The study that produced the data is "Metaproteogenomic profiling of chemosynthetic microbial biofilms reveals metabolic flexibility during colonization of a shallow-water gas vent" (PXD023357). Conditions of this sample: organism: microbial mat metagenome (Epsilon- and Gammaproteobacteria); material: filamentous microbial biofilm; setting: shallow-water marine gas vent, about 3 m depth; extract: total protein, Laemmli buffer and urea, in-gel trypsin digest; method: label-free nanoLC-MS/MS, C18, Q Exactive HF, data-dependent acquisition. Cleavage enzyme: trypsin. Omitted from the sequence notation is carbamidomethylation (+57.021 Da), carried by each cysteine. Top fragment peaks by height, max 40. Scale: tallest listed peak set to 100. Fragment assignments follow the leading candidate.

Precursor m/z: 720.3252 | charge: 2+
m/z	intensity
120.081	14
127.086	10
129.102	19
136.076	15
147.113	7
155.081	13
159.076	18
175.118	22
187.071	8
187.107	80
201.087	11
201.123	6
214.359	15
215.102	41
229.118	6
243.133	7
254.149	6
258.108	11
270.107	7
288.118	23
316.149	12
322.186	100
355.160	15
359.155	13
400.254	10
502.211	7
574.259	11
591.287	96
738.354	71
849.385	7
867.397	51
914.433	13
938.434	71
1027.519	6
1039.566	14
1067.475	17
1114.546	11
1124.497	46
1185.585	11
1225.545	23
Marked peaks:
y1 +R	175.118
y2 +F	322.186
y5 +PGD	591.287
y6 +F	738.354
y7 +E	867.397
y8 +A	938.434
y9 +E	1067.475
y10 +G	1124.497
y11 +T	1225.545
b2 +DV	215.102
b3 +T	316.149
b5 +GE	502.211
y5-NH3	574.259
y7-H2O	849.385
b4-H2O	355.160
a2	187.107
int. PG-CO	127.086
int. PG	155.081
int. TG	159.076
int. GE	187.071
int. EA	201.087
int. VT	201.123
int. GEA	258.108
int. PGD	270.107
int. TGE	288.118
int. TGEA	359.155
immonium F	120.081
Peptide call: DVTGEAEFPGDFR, very strong, 99%
Modified residues: none; Formula: C63H90N16O23; Error: -0.4 ppm; Share of listed intensity explained: 85%; Backbone bonds with an ion: 9 of 12